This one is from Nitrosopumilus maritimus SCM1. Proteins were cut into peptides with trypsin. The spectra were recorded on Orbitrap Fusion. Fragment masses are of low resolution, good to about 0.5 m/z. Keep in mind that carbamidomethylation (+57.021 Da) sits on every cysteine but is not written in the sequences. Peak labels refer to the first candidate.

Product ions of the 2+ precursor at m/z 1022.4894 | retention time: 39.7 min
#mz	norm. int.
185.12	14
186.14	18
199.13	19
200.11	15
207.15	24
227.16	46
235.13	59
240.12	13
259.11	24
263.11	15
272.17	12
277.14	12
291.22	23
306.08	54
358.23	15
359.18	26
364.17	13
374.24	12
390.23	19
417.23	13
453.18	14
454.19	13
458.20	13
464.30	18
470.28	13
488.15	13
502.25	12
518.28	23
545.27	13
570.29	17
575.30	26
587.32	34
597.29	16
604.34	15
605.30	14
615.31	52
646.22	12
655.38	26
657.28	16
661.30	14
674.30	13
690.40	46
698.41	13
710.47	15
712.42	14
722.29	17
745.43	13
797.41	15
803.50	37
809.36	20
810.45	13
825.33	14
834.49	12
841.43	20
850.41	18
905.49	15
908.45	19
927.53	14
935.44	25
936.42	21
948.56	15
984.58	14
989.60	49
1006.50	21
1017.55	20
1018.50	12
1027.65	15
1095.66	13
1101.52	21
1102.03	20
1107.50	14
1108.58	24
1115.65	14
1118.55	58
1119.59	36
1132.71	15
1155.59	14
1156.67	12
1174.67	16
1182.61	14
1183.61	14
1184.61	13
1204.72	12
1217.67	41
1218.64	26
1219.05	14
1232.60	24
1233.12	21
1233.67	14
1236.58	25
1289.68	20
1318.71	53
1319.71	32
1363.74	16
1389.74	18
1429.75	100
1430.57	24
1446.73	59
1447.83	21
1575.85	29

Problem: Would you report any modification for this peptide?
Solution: No, none to report.

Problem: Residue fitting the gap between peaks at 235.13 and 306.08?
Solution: Observed difference: 70.95. Matching residue: alanine (A). Residue mass: 71.04.

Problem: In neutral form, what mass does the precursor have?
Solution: (m/z − 1.00728) × 2 = 2042.964 Da.

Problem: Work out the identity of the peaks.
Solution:
  291.22 y3 +GSK
  518.28 y5 +NI
  575.30 y6 +G
  690.40 y7 +D
  803.50 y8 +I
  989.60 y9 +W
  1118.55 y10 +E
  1217.67 y11 +V
  1318.71 y12 +T
  1389.74 y13 +A
  1446.73 y14 +G
  1575.85 y15 +E
  905.49 y17++ +AY
  235.13 b2 +AY
  306.08 b3 +A
  655.38 b6 +YEG
  1101.52 y10-NH3
  1429.75 y14-NH3
  809.36 b8-H2O
  908.45 b9-H2O
  207.15 a2
  570.29 a5
  698.41 a7
  810.45 b8-H2O M+1
  1119.59 y10 M+1
  1218.64 y11 M+1
  1319.71 y12 M+1
  1430.57 y14-NH3 M+1
  1447.83 y14 M+1

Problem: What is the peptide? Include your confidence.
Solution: AYAYEGATVEWIDGNIGSK, confident

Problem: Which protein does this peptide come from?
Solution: FeS assembly protein SufB (Nmar_0495, A9A1A5), residues 277 to 295.